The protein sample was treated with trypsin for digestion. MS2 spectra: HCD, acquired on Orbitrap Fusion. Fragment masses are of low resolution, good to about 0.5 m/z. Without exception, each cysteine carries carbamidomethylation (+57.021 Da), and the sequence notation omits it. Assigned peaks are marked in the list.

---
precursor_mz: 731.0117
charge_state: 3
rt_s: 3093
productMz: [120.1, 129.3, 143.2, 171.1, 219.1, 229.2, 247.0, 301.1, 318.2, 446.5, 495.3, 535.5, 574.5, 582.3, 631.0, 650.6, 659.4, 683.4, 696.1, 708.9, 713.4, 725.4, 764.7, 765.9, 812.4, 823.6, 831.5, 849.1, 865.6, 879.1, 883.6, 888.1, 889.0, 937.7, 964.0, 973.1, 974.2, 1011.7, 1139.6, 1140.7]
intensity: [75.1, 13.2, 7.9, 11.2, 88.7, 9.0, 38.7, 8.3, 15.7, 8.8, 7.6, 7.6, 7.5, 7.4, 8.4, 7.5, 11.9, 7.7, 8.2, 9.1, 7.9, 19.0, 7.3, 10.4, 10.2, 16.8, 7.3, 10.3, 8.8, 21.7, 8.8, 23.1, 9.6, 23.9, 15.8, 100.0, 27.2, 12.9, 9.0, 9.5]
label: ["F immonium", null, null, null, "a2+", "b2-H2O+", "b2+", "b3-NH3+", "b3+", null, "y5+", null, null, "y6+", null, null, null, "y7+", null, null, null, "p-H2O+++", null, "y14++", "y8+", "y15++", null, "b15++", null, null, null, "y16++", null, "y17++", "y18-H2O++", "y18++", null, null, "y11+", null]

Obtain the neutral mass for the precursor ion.
Subtract 1.00728 from the m/z and multiply the result by 3: 2190.013 Da.

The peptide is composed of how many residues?
Length: 20 residues.

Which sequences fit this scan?
FVAVEDDEFKQAETSGGYAK (99%)

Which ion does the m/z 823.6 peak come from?
m/z 823.6 is y15++: the last 15 residues (DDEFKQAETSGGYAK), charge 2+.

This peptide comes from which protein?
NAD(P) transhydrogenase subunit alpha part 1 (BK022_05945, A0A1S1P313), residues 213 to 232; the same sequence is also encoded elsewhere (other genes: 1).